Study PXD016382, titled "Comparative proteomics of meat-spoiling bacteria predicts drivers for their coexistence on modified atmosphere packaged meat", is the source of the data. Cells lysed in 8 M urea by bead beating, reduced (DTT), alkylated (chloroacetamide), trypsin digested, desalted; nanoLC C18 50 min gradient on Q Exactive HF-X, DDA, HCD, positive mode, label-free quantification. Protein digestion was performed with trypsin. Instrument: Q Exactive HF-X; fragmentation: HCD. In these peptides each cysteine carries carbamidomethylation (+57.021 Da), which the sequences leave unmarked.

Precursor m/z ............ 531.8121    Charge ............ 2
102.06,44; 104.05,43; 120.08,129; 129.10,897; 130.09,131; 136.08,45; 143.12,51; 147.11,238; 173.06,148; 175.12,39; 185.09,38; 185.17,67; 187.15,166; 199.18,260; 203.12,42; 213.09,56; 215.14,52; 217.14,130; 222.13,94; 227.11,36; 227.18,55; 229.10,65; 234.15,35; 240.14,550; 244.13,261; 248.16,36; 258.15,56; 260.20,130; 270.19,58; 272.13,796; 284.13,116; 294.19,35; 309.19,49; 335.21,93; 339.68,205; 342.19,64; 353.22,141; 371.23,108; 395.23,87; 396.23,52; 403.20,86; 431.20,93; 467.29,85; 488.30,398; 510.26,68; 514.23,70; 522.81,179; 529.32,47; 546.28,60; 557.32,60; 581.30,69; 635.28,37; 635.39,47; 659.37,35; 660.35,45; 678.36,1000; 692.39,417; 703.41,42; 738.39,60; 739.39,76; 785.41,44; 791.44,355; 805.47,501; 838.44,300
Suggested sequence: EKLGFPMLK 99%
Mods: none; Theoretical neutral mass: 1061.5943 Da; Precursor error: +14.4 ppm; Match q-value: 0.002; Protein match: Glycine--tRNA ligase alpha subunit (glyQ, A0A1D2K7X4); Residues: 280-288; Organism: Brochothrix thermosphacta; Order taken from the database: G4-F5, P6-M7
Ions assigned: a1 (102.06), imm(M) (104.05), imm(F) (120.08), y1-H2O (129.10), y1-NH3 (130.09), y1 (147.11), b2-H2O (240.14), b2 (258.15), y2 (260.20), internal-PML (342.19), b3-H2O (353.22), b3 (371.23), y8++ (467.29), y4 (488.30), p-H2O++ (522.81), b5-H2O (557.32), y6 (692.39), b7-H2O (785.41), y7 (805.47)
Probably mixed in: DGVLPADFTK, charge 2, m/z 531.79; its peaks: b2 (173.06), y2 (248.16), b3 (272.13), y3 (395.23), y4 (510.26), y5 (581.30), y6 (678.36), y7 (791.44)